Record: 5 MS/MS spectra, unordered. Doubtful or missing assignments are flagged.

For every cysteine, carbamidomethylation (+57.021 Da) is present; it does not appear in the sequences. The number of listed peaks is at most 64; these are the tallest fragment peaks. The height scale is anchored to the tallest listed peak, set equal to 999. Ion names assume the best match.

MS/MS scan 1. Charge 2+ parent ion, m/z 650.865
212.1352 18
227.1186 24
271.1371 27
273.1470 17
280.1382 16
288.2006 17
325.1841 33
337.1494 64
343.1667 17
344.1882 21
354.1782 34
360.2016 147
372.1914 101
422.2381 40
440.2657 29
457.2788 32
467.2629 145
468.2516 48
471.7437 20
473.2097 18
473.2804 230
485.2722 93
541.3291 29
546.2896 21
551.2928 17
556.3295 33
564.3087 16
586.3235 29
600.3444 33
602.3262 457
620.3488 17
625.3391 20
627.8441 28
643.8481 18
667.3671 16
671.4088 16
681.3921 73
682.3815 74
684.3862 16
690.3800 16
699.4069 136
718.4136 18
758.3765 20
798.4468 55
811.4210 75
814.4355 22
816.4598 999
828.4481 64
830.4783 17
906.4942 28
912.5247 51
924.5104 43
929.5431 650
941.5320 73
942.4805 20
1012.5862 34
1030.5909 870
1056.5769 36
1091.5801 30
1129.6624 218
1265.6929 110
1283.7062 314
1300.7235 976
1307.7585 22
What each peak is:
ion	m/z
a3	344.19
b3-H2O	354.18
b3	372.19
a4	457.28
b4-H2O	467.26
b4-NH3	468.25
b4	485.27
y5	602.33
a5	671.41
b5-H2O	681.39
b5-NH3	682.38
b5	699.41
y6-H2O	798.45
b6	814.44
y6	816.46
y7-NH3	912.52
y7	929.54
parent	1300.72
Assignment: NKEIK(+86.04)DALQR 40%; else other 60%
Neutral mass: 1299.715 Da

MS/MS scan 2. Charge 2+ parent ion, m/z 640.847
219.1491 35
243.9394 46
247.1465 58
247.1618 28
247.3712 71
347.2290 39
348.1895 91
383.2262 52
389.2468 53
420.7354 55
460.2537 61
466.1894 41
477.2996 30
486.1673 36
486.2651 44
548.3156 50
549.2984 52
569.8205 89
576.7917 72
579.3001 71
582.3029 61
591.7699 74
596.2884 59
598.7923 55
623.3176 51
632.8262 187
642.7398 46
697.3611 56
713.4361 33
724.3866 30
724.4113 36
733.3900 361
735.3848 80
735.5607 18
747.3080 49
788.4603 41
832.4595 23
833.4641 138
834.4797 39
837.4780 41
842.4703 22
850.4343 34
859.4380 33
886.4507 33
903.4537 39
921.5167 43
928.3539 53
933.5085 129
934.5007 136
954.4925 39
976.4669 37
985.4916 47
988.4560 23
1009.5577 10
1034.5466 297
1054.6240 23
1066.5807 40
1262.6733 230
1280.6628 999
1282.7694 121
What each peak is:
ion	m/z
a2	219.15
b2	247.15
b3	348.19
y2	389.25
b5	548.32
y10-H2O^2	582.30
y6	733.39
y7	832.46
y8	933.51
y9	1034.55
Assignment: VFTTVGSAEK(+86.04)R 90%
Formula: C56H93N15O19
Monoisotopic mass: 1279.6772 Da
Protein: Fatty acid synthase (Fasn, P19096)
Neutral mass: 1279.679 Da
Residues the ladder does not order: V1-F2, G6-E9, K10-R11

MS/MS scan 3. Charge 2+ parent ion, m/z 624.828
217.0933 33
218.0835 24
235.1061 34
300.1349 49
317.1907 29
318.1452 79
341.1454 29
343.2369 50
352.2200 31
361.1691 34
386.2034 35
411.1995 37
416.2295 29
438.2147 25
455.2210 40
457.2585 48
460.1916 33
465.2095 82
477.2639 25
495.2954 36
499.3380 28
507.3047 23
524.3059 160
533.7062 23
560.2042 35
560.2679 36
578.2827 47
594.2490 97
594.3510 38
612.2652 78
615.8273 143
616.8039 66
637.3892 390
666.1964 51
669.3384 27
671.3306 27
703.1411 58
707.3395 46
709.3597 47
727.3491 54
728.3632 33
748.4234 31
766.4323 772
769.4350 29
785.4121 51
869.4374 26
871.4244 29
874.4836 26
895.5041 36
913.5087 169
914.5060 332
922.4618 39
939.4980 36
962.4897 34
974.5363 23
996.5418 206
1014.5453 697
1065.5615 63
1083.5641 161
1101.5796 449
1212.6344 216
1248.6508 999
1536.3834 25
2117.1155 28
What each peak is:
ion	m/z
b2-H2O	217.09
b2	235.11
b3-H2O	318.15
y6^2	457.26
b4-H2O	465.21
y3	524.31
b5-H2O	594.25
b5	612.27
parent-H2O^2	615.83
y4	637.39
b6-H2O	707.34
y5-H2O	748.42
y5	766.43
y6	913.51
y7-H2O	996.54
y7	1014.55
y8-H2O	1083.56
y8	1101.58
parent	1248.65
Assignment: FSTFELYK(+86.04)K 85%; else FSTFELYKK(+86.04) 5%
Same sequence; the site is what is uncertain.
Formula: C61H89N11O17
Monoisotopic mass: 1247.6438 Da
Protein: Mitochondrial 2-oxodicarboxylate carrier (Slc25a21, Q8BZ09)
Neutral mass: 1247.641 Da
Residues the ladder does not order: Y7-K9

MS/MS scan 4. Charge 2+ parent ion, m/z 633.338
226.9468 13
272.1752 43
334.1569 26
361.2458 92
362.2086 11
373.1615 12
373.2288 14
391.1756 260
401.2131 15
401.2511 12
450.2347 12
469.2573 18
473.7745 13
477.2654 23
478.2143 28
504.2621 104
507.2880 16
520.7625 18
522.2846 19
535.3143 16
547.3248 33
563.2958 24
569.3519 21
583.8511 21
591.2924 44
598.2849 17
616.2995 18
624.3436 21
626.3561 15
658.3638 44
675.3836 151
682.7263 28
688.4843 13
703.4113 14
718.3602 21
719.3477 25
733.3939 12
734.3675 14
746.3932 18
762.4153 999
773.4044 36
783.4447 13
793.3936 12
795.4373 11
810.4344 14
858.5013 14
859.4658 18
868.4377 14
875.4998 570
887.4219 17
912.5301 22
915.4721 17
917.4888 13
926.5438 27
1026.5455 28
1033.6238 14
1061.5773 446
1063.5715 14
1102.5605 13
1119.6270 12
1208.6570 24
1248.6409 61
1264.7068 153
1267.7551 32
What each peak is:
ion	m/z
internal-FW	334.16
y2	361.25
b3-H2O	373.16
b3	391.18
b4	504.26
y7-H2O^2	522.28
y3	547.32
a5	563.30
b5	591.29
y4-NH3	658.36
y4	675.38
b6	719.35
y5	762.42
y6	875.50
b7-H2O	887.42
y7	1061.58
y8	1208.66
Assignment: GFWLSQWK(+86.04)K 70%; else GFWLSQWKK(+86.04) 20%
Same sequence; the site is what is uncertain.
Protein: Enoyl-[acyl-carrier-protein] reductase, mitochondrial (Mecr, Q9DCS3)
Neutral mass: 1264.661 Da

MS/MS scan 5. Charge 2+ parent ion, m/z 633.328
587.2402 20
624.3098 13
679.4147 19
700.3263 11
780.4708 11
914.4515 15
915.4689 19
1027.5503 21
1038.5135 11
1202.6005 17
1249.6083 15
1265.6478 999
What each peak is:
ion	m/z
y6	587.24
b5	679.41
y7	700.33
b6	780.47
y8	914.45
y9	1027.55
parent	1265.65
Assignment: THLK(+86.04)ITDSAGH 40%; else other 60%
Neutral mass: 1264.641 Da

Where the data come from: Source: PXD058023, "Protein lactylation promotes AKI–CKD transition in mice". Taxon: Mus musculus. Kidney tissue ground in liquid nitrogen and lysed in 8 M urea with deacetylase inhibitors (NAM, TSA). Proteins reduced with DTT, alkylated with iodoacetamide and digested with trypsin. Lactyl-lysine peptides enriched, analysed by LC-MS/MS on a timsTOF Pro. Enzymatic digestion was performed using trypsin. The experiment used timsTOF Pro as its mass spectrometer. Multiply charged fragments may be listed at their singly charged m/z, since the data were charge-deconvoluted.